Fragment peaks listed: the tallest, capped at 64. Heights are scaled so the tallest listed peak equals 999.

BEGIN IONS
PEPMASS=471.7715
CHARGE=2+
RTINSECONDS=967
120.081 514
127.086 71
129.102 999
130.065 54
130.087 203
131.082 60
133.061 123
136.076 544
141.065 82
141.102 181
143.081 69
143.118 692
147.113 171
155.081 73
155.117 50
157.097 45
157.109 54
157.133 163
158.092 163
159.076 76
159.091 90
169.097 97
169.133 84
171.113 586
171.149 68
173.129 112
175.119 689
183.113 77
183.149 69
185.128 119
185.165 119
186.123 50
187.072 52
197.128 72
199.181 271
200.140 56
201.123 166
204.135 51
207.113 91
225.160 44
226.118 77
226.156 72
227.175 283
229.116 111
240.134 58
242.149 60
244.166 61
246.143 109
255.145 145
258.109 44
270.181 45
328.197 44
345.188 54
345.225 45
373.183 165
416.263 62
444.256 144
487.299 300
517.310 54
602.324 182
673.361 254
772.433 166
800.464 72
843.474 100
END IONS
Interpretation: VAVADAAGLR (confidence 0.99)
Mods: none
Chemical formula: C40H71N13O13
Explained intensity: 35%
Backbone bonds with an ion: 8 of 9
Measured neutral mass: 941.528 Da
Order not fixed by the main ion series: G8-L9
Interpreted peaks:
mz,ion
143.118,a2
157.109,y1-H2O
158.092,y1-NH3
171.113,b2
175.119,y1
242.149,internal-AVA
258.109,internal-ADA
270.181,b3
328.197,y3-NH3
345.225,y3
416.263,y4
487.299,y5
602.324,y6
673.361,y7
772.433,y8
843.474,y9

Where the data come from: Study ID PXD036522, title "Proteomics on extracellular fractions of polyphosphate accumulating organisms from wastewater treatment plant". Digest: trypsin. Instrument: Q Exactive, HCD.